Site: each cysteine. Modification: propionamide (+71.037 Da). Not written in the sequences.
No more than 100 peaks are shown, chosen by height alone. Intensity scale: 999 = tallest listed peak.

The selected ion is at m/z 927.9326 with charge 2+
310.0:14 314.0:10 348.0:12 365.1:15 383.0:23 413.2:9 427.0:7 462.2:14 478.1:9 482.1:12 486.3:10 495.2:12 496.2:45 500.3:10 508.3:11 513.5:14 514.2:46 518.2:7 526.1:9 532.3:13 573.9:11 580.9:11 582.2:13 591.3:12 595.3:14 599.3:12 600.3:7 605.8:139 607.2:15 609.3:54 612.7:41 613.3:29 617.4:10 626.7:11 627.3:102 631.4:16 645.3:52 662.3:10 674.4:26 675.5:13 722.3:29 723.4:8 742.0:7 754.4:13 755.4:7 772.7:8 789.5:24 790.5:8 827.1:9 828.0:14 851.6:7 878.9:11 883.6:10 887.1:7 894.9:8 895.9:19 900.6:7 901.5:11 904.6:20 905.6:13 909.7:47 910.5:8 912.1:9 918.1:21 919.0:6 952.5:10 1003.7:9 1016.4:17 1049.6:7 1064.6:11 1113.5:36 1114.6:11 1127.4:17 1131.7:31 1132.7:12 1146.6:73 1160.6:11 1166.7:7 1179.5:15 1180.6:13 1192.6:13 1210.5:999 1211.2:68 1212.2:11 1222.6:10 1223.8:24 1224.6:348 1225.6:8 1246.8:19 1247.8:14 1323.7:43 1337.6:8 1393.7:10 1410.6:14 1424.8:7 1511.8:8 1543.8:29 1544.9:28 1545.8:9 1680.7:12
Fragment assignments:
  514.2 b5-H2O
  605.8 y9++
  627.3 b6-H2O
  645.3 b6
  1113.5 y8
  1114.6 y8 iso1
  1210.5 y9
  1323.7 y10
Best hit: ISE[+14.0157]TSLPPDM[+15.9949]YECLR (good)
Chemical formula: C79H127N19O28S2 | Intensity explained: 45% | Bond coverage: 3 of 14 | Protein: Lumican (LUM, P51884) | Position in protein: 316-330 | Organism: Homo sapiens

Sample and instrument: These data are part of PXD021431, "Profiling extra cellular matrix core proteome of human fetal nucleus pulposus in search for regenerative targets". Organism: Homo sapiens. Experimental condition: material: nucleus pulposus tissue; extract: total protein (RIPA and 2% SDS), SDS-PAGE pre-fractionated. Digestion was done with trypsin. Which instrument and fragmentation? LTQ Orbitrap Velos and CID. Fragment tolerance: 0.5 m/z.